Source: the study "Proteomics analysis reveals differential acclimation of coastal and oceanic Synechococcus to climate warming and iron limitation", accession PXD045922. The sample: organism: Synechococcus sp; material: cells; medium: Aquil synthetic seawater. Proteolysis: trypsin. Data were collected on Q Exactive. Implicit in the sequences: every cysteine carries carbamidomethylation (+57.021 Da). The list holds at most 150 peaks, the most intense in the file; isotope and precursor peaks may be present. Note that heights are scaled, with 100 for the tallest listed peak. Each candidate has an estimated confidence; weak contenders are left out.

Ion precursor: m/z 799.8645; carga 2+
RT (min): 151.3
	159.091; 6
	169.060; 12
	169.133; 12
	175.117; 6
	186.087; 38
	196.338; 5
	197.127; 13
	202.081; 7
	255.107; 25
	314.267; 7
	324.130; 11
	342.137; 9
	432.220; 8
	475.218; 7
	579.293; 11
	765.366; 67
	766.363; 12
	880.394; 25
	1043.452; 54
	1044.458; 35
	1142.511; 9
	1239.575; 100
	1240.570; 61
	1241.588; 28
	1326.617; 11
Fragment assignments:
ion	m/z
y1 +R	175.117
y3 +QE	432.220
y4 +F	579.293
y5 +W	765.366
y6 +D	880.394
y7 +Y	1043.452
y8 +V	1142.511
y9 +P	1239.575
y10 +S	1326.617
b2 +AN	186.087
b2-NH3	169.060
b3-H2O	255.107
b4-H2O	342.137
int PV-CO	169.133
int PV	197.127
int NS	202.081
int PVYD	475.218
W immonium	159.091
y5 13C	766.363
y7 13C	1044.458
y9 13C	1240.570
Likeliest peptide: ANSSPVYDWFQER - 0.99
PTMs: none; Elemental formula: C72H99N19O23; Error: -1.0 ppm; Matched intensity: 91%; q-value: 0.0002; Neutral mass: 1597.714 Da